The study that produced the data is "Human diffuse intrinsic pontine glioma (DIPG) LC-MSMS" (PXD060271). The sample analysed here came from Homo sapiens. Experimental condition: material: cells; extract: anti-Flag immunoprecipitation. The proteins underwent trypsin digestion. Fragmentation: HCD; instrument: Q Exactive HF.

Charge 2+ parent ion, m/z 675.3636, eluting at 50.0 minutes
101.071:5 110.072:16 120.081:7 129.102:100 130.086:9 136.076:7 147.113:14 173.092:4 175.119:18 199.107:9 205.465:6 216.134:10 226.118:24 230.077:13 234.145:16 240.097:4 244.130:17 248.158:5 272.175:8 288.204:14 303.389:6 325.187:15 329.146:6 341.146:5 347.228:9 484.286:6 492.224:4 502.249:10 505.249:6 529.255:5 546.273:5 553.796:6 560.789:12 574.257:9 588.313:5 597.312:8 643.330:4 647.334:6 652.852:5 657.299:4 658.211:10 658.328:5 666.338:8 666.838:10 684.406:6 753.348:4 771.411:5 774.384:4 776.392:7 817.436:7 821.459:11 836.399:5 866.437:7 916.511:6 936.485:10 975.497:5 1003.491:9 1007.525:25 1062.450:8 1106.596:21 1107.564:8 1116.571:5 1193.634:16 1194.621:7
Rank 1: [Carbamidomethyl]-VSVADHSLHLSK
Reliability: 0.80
Observed mass: 1348.713 Da
Identified fragments: 147.113 = y1 | 234.145 = y2 | 347.228 = y3 | 484.286 = y4 | 684.406 = y6 | 821.459 = y7 | 936.485 = y8 | 1007.525 = y9 | 1106.596 = y10 | 553.796 = y10^2+ | 1193.634 = y11 | 597.312 = y11^2+ | 244.130 = b2 | 529.255 = b5 | 753.348 = b7 | 866.437 = b8 | 1003.491 = b9 | 502.249 = b9^2+ | 1116.571 = b10 | 130.086 = y1-NH3 | 588.313 = y11-H2O^2+ | 226.118 = b2-H2O | 325.187 = b3-H2O | 129.102 = a1 | 216.134 = a2 | 975.497 = a9 | 666.838 = p-NH3^2+ | 110.072 = imm H